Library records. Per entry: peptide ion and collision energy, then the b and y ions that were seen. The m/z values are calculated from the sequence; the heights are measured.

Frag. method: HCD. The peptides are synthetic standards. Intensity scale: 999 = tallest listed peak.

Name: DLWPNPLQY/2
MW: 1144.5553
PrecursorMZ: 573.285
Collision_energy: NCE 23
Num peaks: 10
182.081 819 y1
229.118 300 b2
310.140 310 y2
415.198 350 b3
520.277 330 y4
626.293 140 b5
731.372 999 y6
836.430 400 b7
917.452 220 y7
964.489 250 b8

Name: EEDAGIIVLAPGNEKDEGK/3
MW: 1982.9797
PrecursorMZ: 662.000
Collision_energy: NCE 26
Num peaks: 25
204.134 50 y2
259.092 80 b2
333.177 40 y3
374.119 30 b3
487.233 500 y9++
502.178 30 b5
522.751 350 y10++
579.293 290 y11++
615.262 50 b6
628.828 519 y12++
685.370 999 y13++
728.346 30 b7
741.912 160 y14++
770.422 480 y15++
805.941 120 y16++
827.415 70 b8
863.455 270 y17++
876.406 40 y8
927.976 30 y18++
940.499 10 b9
973.458 589 y9
1044.496 180 y10
1157.580 130 y11
1256.648 50 y12
1369.732 10 y13

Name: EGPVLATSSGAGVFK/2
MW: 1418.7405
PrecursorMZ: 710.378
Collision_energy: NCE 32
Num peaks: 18
147.113 220 y1
187.071 60 b2
284.124 130 b3
294.181 390 y2
383.193 130 b4
393.250 80 y3
450.271 240 y4
496.277 130 b5
521.308 60 y5
567.314 60 b6
578.330 120 y6
617.346 80 y13++
665.362 150 y7
752.394 260 y8
853.441 629 y9
924.479 999 y10
1037.563 559 y11
1136.631 60 y12

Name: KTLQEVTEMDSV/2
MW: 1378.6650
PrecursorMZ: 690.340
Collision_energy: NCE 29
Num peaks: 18
118.086 360 y1
205.118 999 y2
230.150 40 b2
320.145 130 y3
343.234 50 b3
400.729 50 b7++
451.186 100 y4
465.251 60 b8++
471.293 120 b4
588.284 60 b10++
600.335 170 b5
631.800 130 b11++
699.404 629 b6
800.451 290 b7
929.494 759 b8
1060.534 290 b9
1175.561 420 b10
1262.593 90 b11